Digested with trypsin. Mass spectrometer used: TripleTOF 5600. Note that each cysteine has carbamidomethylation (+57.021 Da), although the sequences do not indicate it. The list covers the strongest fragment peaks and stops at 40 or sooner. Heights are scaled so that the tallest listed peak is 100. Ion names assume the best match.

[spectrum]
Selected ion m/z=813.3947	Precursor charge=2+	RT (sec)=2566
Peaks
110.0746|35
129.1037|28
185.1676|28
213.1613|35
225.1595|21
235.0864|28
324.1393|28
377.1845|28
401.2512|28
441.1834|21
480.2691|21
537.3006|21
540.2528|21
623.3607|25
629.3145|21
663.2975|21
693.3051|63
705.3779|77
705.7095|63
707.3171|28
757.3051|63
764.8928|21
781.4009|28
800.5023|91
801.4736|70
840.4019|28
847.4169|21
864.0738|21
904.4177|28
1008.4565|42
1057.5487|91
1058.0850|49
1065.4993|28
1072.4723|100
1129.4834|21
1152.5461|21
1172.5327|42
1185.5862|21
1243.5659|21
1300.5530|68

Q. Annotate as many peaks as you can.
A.
y(3)+ 441.1834
y(4)+ 540.2528
y(6)+ 757.3051
y(9)+ 1072.4723
y(10)+ 1129.4834
y(12)+ 1300.5530
y(13)++ 707.3171
b(2)+ 213.1613
y(1)-H2O+ 129.1037
y(3)-CH4SO+ 377.1845
y(6)-CH4SO+ 693.3051
b(6)-NH3+ 537.3006
a(2)+ 185.1676
prec-CH4SO++ 781.4009

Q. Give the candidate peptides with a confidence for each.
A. VIIGNGPAFGCVM[Oxidation]M[Oxidation]K
Reliability: 0.99

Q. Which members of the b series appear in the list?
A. b2.

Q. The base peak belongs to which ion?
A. It is y(9)+ at m/z 1072.4723: the last 9 residues (PAFGCVMMK), charge 1+.

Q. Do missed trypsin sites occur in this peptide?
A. The peptide contains none.

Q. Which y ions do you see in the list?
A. y3, y4, y6, y9, y10, y12 and y13.